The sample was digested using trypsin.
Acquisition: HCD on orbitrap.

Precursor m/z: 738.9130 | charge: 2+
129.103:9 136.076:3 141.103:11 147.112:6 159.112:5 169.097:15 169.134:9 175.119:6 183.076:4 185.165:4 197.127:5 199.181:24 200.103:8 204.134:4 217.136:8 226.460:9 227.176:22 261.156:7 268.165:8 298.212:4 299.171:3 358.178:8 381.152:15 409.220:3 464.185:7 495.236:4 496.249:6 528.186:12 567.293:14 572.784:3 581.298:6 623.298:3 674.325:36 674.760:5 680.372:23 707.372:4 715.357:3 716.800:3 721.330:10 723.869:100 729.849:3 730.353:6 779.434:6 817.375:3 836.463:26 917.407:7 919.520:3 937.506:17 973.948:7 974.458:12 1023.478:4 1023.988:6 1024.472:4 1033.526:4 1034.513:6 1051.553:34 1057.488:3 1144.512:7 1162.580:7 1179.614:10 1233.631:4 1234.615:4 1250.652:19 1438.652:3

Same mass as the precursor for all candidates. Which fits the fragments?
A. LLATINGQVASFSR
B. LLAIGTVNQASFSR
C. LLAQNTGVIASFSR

Option C: LLAQNTGVIASFSR. Matched b and y ions stand at 8 for A, 8 for B and 13 for C.

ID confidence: 99%
Ion assignments: 175.119 -> y1 | 199.181 -> a2 | 227.176 -> b2 | 298.212 -> b3 | 409.220 -> y3 | 496.249 -> y4 | 567.293 -> y5 | 581.298 -> y11-H2O++ | 680.372 -> y6 | 779.434 -> y7 | 836.463 -> y8 | 937.506 -> y9 | 1034.513 -> y10-NH3 | 1051.553 -> y10 | 1162.580 -> y11-NH3 | 1179.614 -> y11 | 1233.631 -> y12-NH3 | 1250.652 -> y12